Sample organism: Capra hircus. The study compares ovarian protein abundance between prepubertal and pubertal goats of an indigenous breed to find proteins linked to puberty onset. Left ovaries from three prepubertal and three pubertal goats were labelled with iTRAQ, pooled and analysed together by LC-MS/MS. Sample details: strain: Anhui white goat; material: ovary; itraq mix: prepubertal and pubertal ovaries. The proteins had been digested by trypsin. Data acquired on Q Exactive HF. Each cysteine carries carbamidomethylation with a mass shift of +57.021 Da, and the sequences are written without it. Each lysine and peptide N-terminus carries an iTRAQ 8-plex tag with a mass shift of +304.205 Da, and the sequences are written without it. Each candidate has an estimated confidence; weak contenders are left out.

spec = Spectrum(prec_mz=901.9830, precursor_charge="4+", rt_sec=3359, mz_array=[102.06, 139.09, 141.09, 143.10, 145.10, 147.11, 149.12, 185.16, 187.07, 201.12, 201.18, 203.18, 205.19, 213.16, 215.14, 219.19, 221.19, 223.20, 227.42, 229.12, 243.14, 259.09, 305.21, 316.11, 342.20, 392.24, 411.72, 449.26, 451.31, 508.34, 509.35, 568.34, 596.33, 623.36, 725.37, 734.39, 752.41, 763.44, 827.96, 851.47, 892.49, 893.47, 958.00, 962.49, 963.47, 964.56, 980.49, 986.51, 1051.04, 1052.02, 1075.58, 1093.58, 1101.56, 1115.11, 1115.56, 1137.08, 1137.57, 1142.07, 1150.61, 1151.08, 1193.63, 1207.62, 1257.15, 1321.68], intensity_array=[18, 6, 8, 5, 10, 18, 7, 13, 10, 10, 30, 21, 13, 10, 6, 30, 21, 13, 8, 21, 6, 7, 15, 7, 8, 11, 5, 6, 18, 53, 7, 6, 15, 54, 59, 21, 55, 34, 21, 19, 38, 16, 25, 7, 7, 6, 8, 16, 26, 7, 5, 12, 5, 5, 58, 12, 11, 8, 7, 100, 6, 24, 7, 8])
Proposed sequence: SGFEPASLKEEMGEEAIVELVENGK [firm, 99%]
Modified residues: only the fixed ones | Molecular formula: C137[13C]21H258N37[15N]3O52S | Calculated monoisotopic mass: 3603.9110 Da | Precursor error: -2.2 ppm | Neutral mass: 3603.903 Da | Residues whose order the peaks leave open: P5-A6, L20-N23
Peaks accounted for: 102.06 = E immonium; 185.16 = int(IV-CO); 187.07 = int(GE); 201.12 = int(SL); 213.16 = int(IV); 215.14 = int(EL-CO); 229.12 = int(VE); 243.14 = int(EL); 259.09 = int(EE); 316.11 = int(GEE); 342.20 = int(IVE); 392.24 = b1; 449.26 = b2; 451.31 = y1; 508.34 = y2; 568.34 = a3; 596.33 = b3; 725.37 = b4; 734.39 = y4-NH3; 763.44 = b9(2+); 827.96 = b10(2+); 892.49 = b11(2+); 893.47 = b6; 958.00 = b12(2+); 962.49 = b7-H2O; 980.49 = b7; 986.51 = b13(2+); 1051.04 = b14(2+); 1075.58 = b8-H2O; 1093.58 = b8; 1115.56 = b15(2+); 1142.07 = b16-H2O(2+); 1151.08 = b16(2+); 1207.62 = b17(2+); 1257.15 = b18(2+); 1321.68 = b19(2+)